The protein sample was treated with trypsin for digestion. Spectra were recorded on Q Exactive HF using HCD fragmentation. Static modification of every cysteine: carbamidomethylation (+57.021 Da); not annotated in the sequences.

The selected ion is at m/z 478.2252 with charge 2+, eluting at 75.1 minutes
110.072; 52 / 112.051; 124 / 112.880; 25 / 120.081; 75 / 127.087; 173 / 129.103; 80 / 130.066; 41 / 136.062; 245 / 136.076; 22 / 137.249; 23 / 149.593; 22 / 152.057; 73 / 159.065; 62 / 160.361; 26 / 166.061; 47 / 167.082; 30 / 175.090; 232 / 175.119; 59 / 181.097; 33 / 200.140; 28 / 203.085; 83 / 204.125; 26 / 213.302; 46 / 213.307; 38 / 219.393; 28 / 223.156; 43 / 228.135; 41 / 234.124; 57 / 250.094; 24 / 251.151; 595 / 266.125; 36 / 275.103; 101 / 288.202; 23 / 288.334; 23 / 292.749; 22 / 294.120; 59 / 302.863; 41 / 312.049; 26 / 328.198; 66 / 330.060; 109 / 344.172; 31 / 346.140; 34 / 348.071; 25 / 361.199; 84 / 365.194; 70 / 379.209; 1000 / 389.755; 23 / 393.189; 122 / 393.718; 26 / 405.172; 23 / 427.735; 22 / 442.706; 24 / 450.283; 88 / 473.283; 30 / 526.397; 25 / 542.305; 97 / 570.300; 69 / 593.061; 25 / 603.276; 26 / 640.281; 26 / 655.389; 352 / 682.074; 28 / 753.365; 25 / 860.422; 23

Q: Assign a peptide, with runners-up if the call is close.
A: AMLS[+79.9663]ANIR
ID confidence: confident, 99%
Alternative assignments: none

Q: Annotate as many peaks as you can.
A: y1 (175.119) | y2 (288.202) | y4 (473.283) | y5 (640.281) | y6 (753.365) | y7++ (442.706) | b2 (203.085) | y5-H3PO4 (542.305) | y6-H3PO4 (655.389) | y6-H3PO4++ (328.198) | y7-H3PO4++ (393.718) | a2 (175.090)

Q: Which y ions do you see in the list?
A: y1, y2, y4, y5, y6 and y7.

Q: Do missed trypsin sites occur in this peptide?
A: Zero missed sites.